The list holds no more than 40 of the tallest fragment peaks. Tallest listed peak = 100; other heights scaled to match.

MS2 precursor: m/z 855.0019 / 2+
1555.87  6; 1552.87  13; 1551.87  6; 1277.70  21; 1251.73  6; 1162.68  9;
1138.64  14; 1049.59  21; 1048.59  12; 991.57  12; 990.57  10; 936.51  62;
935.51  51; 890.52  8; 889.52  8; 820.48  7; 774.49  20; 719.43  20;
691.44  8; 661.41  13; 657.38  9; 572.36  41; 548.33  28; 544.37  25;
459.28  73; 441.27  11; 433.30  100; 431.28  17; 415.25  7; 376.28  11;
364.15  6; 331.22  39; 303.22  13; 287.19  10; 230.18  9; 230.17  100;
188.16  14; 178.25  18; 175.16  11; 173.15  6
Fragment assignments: y1 +K(+229.16) = 376.28, y2 +G = 433.30, y3 +D = 548.33, y4 +I = 661.41, y5 +L = 774.49, y6 +D = 889.52, y7 +T = 990.57, b1 +(+229.16)-T = 331.22, b2 +Q = 459.28, b3 +L = 572.36, b4 +F = 719.43, b5 +T = 820.48, b6 +D = 935.51, b7 +L = 1048.59, b2-H2O = 441.27, a1 = 303.22, a2 = 431.28, a3 = 544.37, a4 = 691.44, int FTD = 364.15, intact tag = 230.17, y6 iso1 = 890.52, y7 iso1 = 991.57
Proposed sequence: (+229.16)-TQLFTDLIDGK(+229.16)
Conf.: confident, 99%
Other candidates: none in contention
Mods: a TMT 6/10/11-plex tag on the N-terminus and a TMT 6/10/11-plex tag on K11; Molecular formula: C72[13C]8H131N15[15N]2O23; Mass error: +4.7 ppm; Explained intensity: 72%; Protein match: Uroporphyrinogen decarboxylase (URO-D) domain-containing protein (Dhaf_3885, B8FSB3); Organism: Desulfitobacterium hafniense; Precursor neutral mass: 1707.989 Da

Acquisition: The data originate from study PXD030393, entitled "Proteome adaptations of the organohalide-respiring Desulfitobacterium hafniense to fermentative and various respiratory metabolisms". Sample source (organism): Desulfitobacterium hafniense DCB-2. Conditions of this sample: strain: DCB-2; material: cells; extract: OFF-Gel peptide fraction; fraction: 01. Protease: trypsin. MS instrument: Orbitrap Fusion Lumos | fragmentation: HCD.